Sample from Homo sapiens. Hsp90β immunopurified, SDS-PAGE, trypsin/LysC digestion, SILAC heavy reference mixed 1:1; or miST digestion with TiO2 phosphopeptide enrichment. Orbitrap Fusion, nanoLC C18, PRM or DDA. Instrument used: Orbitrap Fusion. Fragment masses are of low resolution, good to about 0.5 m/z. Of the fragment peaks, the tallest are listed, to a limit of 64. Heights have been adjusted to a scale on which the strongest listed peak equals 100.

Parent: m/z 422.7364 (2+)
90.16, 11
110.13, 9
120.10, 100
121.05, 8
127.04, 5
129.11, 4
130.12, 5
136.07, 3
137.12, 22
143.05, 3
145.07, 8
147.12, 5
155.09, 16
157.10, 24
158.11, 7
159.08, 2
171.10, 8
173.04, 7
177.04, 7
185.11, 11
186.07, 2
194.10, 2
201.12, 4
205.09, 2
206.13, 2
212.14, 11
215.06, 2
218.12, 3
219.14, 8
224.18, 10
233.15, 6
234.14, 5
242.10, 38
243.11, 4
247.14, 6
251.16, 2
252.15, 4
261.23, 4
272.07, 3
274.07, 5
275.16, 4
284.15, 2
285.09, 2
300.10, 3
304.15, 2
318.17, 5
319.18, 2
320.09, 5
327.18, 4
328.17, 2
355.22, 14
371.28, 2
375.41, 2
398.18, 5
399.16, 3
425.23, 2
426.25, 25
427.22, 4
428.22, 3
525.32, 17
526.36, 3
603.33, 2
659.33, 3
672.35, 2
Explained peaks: 120.10 [Imm-F] | 242.10 [y2] | 426.25 [y4] | 137.12 [y1-H2O] | 525.32 [y5] | 155.09 [y1] | 355.22 [y3] | 224.18 [y2-H2O] | 145.07 [a2] | 173.04 [b2] | 320.09 [b3] | 427.22 [y4+i] | 526.36 [y5+i] | 603.33 [b6]
Potential peptides:
* DGFVALSK[Label:13C(6)15N(2)] (0.99)
PTMs: a heavy SILAC label on K8; Monoisotopic mass: 843.4582 Da; Explained intensity: 53%; Bonds covered: 6 of 7; Protein: ATP-dependent RNA helicase DDX1 (DDX1, Q92499); Protein positions: 253-260; Taxon: Homo sapiens